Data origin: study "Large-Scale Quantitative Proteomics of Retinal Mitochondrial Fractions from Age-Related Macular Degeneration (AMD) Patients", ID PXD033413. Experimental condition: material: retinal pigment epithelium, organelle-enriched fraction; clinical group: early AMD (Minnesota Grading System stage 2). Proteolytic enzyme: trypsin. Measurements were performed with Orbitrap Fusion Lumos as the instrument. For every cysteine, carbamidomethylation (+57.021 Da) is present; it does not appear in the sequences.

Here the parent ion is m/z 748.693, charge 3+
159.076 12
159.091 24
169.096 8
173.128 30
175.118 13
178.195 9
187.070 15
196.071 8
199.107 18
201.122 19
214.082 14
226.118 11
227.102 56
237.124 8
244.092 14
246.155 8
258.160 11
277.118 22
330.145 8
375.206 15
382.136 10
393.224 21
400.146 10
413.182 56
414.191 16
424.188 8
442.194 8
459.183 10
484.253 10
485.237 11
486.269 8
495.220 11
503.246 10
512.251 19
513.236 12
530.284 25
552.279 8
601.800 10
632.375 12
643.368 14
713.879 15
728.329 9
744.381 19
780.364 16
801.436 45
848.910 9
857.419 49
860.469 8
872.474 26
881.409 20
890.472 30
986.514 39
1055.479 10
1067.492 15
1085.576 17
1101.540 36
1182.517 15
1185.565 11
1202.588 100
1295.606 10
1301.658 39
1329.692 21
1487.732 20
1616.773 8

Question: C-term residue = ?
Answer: Arginine (R)

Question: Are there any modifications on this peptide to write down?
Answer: No, nothing to report.

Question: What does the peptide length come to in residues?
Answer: Its length is 21 residues.

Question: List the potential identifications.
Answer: ADGSSLPEWVTDNAGTLHFAR 0.99

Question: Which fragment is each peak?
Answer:
159.076 a2
159.091 Imm-W
173.128 int SL-28
175.118 y1
187.070 b2
199.107 int PE-28
201.122 int SL
227.102 int PE
244.092 b3
246.155 y2
393.224 y3
400.146 b5-18
413.182 int PEW
512.251 int PEWV
513.236 b6-18
530.284 y4
601.800 y11^2
643.368 y5
744.381 y13^2
801.436 y7
848.910 y15-17^2
857.419 y15^2
872.474 y8
986.514 y9
1101.540 y10
1185.565 y11-17
1202.588 y11
1301.658 y12
1487.732 y13
1616.773 y14
Likely also present: APPFPQPQFIPMK (2+, m/z 749.40): b2 169.096, y3 375.206, y7 860.469, y9 1085.576, y11 1329.692